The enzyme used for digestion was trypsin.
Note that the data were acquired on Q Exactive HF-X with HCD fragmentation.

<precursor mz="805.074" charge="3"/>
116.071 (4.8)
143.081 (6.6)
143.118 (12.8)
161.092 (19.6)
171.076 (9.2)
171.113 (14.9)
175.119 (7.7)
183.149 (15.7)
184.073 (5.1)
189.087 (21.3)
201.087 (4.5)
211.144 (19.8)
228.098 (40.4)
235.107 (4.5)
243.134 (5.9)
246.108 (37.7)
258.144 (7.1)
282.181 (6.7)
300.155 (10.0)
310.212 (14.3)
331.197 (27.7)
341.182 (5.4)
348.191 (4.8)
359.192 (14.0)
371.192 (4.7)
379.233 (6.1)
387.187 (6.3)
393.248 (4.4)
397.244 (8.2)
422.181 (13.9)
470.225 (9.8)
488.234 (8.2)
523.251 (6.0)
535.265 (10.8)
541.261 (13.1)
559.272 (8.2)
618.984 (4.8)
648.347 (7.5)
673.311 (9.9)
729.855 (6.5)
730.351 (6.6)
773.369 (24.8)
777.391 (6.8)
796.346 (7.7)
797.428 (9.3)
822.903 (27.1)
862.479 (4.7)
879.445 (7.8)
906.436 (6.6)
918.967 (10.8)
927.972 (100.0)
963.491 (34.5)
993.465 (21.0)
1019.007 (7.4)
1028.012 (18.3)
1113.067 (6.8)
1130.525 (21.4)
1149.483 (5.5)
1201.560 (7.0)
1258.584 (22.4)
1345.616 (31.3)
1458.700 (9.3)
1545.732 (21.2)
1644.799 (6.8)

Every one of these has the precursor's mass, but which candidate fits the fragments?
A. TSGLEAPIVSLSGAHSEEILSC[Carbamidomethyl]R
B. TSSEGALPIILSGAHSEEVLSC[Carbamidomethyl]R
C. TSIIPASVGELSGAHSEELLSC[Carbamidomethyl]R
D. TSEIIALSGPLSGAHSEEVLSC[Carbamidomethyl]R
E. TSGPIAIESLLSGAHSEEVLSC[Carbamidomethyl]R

A fits best. The matched b and y ions number 28 for A, 5 for B, 16 for C, 5 for D and 8 for E.

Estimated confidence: confident, 99%
Peak annotations: y17^2+ = 927.97; b3-18 = 228.10; b3 = 246.11; y18^2+ = 963.49; y12 = 1345.62; a4 = 331.20; y15^2+ = 822.90; y14^2+ = 773.37; y11 = 1258.58; y9 = 1130.53; b2 = 189.09; y14 = 1545.73; y8 = 993.47; PI internal = 211.14; a2 = 161.09; y19^2+ = 1028.01; PI-28 internal = 183.15; GL internal = 171.11; PIV internal = 310.21; b4 = 359.19; y3 = 422.18; b6-18 = 541.26; GL-28 internal = 143.12; y4 = 535.27; y17-18^2+ = 918.97; GLE internal = 300.16; y12^2+ = 673.31; b5-18 = 470.23; y13 = 1458.70; b2-18 = 171.08; b5 = 488.23; b6 = 559.27; PIVS internal = 397.24; y16^2+ = 879.45; y1 = 175.12; y5 = 648.35; y19-18^2+ = 1019.01; SGL internal = 258.14; y10 = 1201.56; y21^2+ = 1113.07; y15 = 1644.80; y6 = 777.39; API internal = 282.18; y13^2+ 13C = 730.35; y7 = 906.44; y13^2+ = 729.86; SGLE internal = 387.19; LE internal = 243.13; b4-18 = 341.18; GLEA internal = 371.19; EA internal = 201.09